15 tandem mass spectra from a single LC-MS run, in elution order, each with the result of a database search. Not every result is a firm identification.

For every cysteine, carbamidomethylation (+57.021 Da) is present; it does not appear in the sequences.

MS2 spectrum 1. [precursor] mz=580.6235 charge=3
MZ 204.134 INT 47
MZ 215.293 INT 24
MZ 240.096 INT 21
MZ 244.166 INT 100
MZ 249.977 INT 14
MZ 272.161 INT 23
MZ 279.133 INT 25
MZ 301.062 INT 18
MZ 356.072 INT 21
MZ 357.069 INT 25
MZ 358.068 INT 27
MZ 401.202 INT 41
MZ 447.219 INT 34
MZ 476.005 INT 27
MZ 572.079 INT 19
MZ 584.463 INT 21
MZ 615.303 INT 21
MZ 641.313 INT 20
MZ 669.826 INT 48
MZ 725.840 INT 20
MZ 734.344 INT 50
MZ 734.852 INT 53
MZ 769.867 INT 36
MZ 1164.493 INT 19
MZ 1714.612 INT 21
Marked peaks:
204.134: y2 +GK
447.219: y5 +AGD
615.303: y7 +PA
641.313: y16++
669.826: y17++ +G
734.344: y18++ +E
769.867: y19++ +A
272.161: b2 +K[+72.0211]A
401.202: b3 +E
725.840: y18-NH3++
244.166: a2
734.852: y18++ 13C
Candidate sequences:
  K[+72.0211]AEGGGGGGRPGAPAAGDGK selected as M+1 | possible

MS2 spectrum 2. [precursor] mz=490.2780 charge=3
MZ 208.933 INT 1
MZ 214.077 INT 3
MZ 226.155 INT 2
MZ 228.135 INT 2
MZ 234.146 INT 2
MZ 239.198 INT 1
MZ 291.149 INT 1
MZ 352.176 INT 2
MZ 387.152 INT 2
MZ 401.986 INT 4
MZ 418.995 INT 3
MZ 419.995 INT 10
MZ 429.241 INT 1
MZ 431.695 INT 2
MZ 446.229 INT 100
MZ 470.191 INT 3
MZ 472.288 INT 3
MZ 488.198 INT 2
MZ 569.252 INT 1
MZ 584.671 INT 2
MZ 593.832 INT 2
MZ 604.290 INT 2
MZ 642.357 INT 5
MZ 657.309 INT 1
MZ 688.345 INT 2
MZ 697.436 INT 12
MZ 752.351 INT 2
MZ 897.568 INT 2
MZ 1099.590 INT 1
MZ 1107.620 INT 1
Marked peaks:
472.288: y3 +PK[+72.0211]R
697.436: y5 +PK
897.568: y7 +TV
1099.590: y9 +SD
593.832: y10++ +S
642.357: y11++ +P
228.135: y3-NH3++
Candidate sequences:
  GKPSSDTVPKPK[+72.0211]R | unlikely

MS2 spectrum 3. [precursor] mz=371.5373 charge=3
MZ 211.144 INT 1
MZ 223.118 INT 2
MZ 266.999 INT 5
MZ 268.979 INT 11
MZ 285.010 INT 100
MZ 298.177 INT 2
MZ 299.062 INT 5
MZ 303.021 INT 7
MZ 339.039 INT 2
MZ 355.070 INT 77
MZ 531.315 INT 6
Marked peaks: no ion series assigned
Candidate sequences: none found

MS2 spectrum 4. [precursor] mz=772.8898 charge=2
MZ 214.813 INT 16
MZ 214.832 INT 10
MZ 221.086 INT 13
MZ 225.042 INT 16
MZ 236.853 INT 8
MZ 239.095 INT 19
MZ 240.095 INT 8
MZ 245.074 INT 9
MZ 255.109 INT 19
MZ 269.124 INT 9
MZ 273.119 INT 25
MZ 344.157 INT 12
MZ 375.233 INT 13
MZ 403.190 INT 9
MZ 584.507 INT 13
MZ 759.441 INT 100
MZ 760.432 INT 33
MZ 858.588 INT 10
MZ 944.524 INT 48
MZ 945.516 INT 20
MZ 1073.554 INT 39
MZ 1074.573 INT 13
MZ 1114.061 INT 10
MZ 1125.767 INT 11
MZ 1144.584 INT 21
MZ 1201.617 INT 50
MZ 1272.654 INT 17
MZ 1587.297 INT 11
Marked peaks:
375.233: y2 +K[+72.0211]R
759.441: y6
944.524: y8 +GQ
1073.554: y9 +E
1144.584: y10 +A
1201.617: y11 +G
1272.654: y12 +A
273.119: b3 +GSQ
344.157: b4 +A
255.109: b3-H2O
Candidate sequences:
  GSQAGAEGQPSTVK[+72.0211]R | probable

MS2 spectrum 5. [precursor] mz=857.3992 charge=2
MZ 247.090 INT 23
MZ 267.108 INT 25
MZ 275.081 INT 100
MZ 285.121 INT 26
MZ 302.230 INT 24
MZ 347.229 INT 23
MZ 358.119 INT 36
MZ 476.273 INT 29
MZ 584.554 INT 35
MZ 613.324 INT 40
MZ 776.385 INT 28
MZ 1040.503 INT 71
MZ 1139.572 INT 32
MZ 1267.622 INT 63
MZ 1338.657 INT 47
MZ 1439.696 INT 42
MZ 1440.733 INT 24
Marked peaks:
347.229: y2 +K[+72.0211]K
476.273: y3 +E
613.324: y4 +H
776.385: y5 +Y
1040.503: y7 +YT
1139.572: y8 +V
1267.622: y10 +GA
1338.657: y11 +A
1439.696: y12 +T
275.081: b2 +NC
358.119: b3-H2O
247.090: a2
267.108: internal HE
Candidate sequences:
  NCTAGAVYTYHEK[+72.0211]K | likely

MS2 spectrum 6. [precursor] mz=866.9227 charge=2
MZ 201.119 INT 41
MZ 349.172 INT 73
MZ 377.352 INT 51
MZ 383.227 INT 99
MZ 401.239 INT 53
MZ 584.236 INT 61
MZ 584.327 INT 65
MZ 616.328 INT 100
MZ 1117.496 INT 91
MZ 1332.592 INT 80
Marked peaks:
349.172: y3 +SDK
1332.592: y13
401.239: b3 +LSK[+72.0211]
616.328: b5 +SQ
1117.496: b10
383.227: b3-H2O
Candidate sequences:
  LSK[+72.0211]SQGGEEEGPLSDK | possible

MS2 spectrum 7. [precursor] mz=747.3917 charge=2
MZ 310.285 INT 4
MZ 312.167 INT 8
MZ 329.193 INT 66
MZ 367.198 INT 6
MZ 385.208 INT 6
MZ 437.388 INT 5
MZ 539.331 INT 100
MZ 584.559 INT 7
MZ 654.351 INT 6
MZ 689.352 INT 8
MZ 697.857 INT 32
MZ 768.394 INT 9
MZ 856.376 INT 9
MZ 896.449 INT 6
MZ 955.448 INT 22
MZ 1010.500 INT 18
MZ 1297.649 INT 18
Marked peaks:
329.193: y3 +PGR
539.331: y5 +PL
654.351: y6 +D
768.394: y7 +N
896.449: y8 +Q
1010.500: y9 +N
1297.649: y11 +SK[+72.0211]
697.857: y12++ +P
955.448: b8
312.167: y3-NH3
367.198: internal PSK[+72.0211]-H2O
385.208: internal PSK[+72.0211]
Candidate sequences:
  VPSK[+72.0211]NQNDPLPGR | likely

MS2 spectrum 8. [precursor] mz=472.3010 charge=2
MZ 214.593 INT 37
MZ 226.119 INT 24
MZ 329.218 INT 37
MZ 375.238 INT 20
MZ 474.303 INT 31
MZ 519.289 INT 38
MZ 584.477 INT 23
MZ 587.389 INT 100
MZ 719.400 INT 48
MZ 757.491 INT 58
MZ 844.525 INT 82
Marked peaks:
375.238: y2 +K[+72.0211]R
474.303: y3 +V
587.389: y4 +L
757.491: y6 +GI
844.525: y7 +S
226.119: b3-H2O
Candidate sequences:
  VSGILVK[+72.0211]R | probable

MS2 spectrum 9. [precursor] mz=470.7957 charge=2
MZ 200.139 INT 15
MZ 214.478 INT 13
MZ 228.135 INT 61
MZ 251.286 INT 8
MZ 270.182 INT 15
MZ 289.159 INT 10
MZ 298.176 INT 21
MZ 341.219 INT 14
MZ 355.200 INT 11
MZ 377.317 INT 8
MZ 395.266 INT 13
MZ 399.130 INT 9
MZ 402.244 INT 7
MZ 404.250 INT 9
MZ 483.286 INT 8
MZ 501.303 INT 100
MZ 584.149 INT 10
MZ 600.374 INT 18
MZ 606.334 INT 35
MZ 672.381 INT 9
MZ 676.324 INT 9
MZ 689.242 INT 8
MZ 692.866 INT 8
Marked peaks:
404.250: y3 +K[+72.0211]GK
501.303: y4 +P
600.374: y5 +V
228.135: b2 +LN
341.219: b3 +L
200.139: a2
270.182: internal PK[+72.0211]-CO
298.176: internal PK[+72.0211]
355.200: internal PK[+72.0211]G
Candidate sequences:
  LNLVPK[+72.0211]GK | probable

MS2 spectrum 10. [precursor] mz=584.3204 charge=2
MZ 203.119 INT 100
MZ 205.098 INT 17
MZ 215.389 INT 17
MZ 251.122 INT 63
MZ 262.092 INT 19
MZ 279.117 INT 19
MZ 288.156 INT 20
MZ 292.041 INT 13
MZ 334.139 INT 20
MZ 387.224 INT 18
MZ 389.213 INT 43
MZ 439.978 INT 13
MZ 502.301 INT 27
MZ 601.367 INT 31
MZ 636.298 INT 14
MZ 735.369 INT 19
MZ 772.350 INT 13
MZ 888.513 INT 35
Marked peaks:
389.213: y4
502.301: y5 +I
601.367: y6 +V
888.513: y8 +SK[+72.0211]
279.117: b2 +FM
251.122: a2
288.156: internal SK[+72.0211]
387.224: internal SK[+72.0211]V
Candidate sequences:
  FMSK[+72.0211]VIGANK selected as M+1 | possible

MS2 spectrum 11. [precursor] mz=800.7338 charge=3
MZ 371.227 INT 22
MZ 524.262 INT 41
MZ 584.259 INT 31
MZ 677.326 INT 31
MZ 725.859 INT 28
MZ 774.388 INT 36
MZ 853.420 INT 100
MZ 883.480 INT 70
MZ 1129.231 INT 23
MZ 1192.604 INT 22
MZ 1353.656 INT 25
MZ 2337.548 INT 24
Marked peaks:
883.480: y6
1353.656: y10
677.326: y10++
725.859: y11++ +P
774.388: y12++ +P
853.420: b8
524.262: b10++ +PP
1192.604: y9-CH4SO
Candidate sequences:
  GGRPNEIEPPPPEM[+15.9949]PPWQK[+72.0211]R | unlikely

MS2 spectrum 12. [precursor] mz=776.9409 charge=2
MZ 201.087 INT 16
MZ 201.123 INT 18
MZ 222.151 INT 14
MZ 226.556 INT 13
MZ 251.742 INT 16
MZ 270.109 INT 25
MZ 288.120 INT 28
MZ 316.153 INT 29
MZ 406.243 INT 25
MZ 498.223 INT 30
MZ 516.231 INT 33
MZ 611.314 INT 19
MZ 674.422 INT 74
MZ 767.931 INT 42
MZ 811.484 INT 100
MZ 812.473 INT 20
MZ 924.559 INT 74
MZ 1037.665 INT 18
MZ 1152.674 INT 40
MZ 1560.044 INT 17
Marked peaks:
674.422: y5
811.484: y6 +H
406.243: y6++
924.559: y7 +L
1152.674: y9 +DI
201.087: b2 +EA
288.120: b3 +S
516.231: b5 +ID
270.109: b3-H2O
498.223: b5-H2O
767.931: prec-H2O++
201.123: internal SI
316.153: internal SID
Candidate sequences:
  EASIDILHSIVK[+72.0211]R | likely

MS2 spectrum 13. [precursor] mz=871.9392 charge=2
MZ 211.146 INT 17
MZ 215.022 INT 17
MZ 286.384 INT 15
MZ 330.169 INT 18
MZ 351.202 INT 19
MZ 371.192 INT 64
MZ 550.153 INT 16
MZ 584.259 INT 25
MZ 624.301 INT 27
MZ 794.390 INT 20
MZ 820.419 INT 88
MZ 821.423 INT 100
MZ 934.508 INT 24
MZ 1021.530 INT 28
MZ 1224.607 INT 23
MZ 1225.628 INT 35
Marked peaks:
351.202: y3 +GFK
624.301: y6 +SAD
820.419: y8 +PV
1224.607: y12
371.192: b3-H2O
211.146: internal IP
821.423: y8 13C
Candidate sequences:
  STK[+72.0211]EGFSIPVSADGFK selected as M+1 | possible

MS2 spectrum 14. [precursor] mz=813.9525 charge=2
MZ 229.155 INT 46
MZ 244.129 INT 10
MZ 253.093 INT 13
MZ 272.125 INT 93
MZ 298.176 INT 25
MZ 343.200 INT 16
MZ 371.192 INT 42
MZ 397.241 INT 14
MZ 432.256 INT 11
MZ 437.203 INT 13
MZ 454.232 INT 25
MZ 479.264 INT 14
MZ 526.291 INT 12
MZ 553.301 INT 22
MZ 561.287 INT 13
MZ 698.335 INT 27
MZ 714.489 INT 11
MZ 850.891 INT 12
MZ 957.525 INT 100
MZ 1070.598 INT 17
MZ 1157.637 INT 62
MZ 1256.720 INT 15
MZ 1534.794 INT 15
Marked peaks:
561.287: y5
957.525: y8 +PK[+72.0211]V
479.264: y8++
1070.598: y9 +L
1157.637: y10 +S
1256.720: y11 +V
272.125: b3 +GDV
371.192: b4 +V
244.129: a3
298.176: internal PK[+72.0211]
397.241: internal PK[+72.0211]V
698.335: internal PK[+72.0211]VEGD
Candidate sequences:
  GDVVVSLPK[+72.0211]VEGDLK | possible

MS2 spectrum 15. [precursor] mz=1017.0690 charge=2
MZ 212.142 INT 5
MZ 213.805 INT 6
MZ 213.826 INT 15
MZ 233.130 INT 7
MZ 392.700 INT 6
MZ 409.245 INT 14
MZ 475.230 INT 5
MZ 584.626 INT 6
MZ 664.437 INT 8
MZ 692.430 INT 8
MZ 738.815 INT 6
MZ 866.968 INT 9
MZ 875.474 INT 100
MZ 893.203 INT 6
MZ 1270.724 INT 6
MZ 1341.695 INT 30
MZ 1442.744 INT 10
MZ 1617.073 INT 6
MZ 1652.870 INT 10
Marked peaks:
1341.695: y11
1442.744: y12 +T
1652.870: y14 +PL
875.474: y15++ +P
692.430: b7
664.437: a7
409.245: internal PPLT
Candidate sequences:
  LGLPPLTPEQQEALQK[+72.0211]AK | unlikely

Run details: Sample species: Homo sapiens. HepG2 cell lysates were digested in solution with trypsin. Peptides were enriched with pan anti-Kla or pan anti-Kac antibody beads in NETN buffer, eluted with 0.1% TFA, and analysed label-free on a Q Exactive HF. The sample: strain: HepG2; material: cells; health: hepatoblastoma; genotype: SIRT1 knockout; extract: lysine lactylation peptide enrichment (pan anti-Kla). The digestion used trypsin. Data were collected with HCD fragmentation on Q Exactive HF.